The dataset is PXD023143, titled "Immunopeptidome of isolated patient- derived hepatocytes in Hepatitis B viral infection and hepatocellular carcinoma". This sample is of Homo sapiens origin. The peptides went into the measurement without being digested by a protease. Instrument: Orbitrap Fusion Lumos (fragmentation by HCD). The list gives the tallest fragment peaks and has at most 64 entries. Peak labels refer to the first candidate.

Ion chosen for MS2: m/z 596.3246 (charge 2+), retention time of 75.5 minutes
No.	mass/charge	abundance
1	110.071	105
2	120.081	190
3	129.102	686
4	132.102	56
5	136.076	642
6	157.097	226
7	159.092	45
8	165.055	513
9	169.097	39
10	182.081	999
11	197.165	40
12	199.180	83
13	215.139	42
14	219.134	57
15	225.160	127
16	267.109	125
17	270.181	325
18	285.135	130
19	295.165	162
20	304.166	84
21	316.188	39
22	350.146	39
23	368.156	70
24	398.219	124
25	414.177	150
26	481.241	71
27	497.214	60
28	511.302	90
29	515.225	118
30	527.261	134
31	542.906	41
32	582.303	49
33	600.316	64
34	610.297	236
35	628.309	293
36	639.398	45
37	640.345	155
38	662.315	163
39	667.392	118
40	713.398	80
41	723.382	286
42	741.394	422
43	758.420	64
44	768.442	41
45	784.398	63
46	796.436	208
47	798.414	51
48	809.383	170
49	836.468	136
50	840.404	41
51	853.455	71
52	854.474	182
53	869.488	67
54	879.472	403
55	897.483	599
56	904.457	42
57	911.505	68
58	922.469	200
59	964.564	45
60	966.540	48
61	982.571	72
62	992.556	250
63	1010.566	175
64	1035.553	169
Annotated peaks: 182.081 is y1, 295.165 is y2, 662.315 is y5, 809.383 is y6, 922.469 is y7, 1035.553 is y8, 157.097 is b2, 270.181 is b3, 667.392 is b6, 796.436 is b7, 897.483 is b8, 1010.566 is b9, 904.457 is y7-H2O, 879.472 is b8-H2O, 992.556 is b9-H2O, 129.102 is a2, 639.398 is a6, 768.442 is a7, 869.488 is a8, 982.571 is a9, 215.139 is int(TL), 267.109 is int(HE), 285.135 is int(FH), 350.146 is int(HET-H2O), 368.156 is int(HET), 398.219 is int(LFH), 414.177 is int(FHE), 481.241 is int(HETL), 511.302 is int(ILFH), 515.225 is int(FHET), 527.261 is int(LFHE), 110.071 is imm. H, 120.081 is imm. F, 136.076 is imm. Y
Sequences that fit:
- GVILFHETLY | 99%
Mods: none
Calculated monoisotopic mass: 1190.6336 Da
Mass error: +0.9 ppm
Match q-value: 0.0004
Precursor neutral mass: 1190.635 Da
Residues the ladder does not order: G1-V2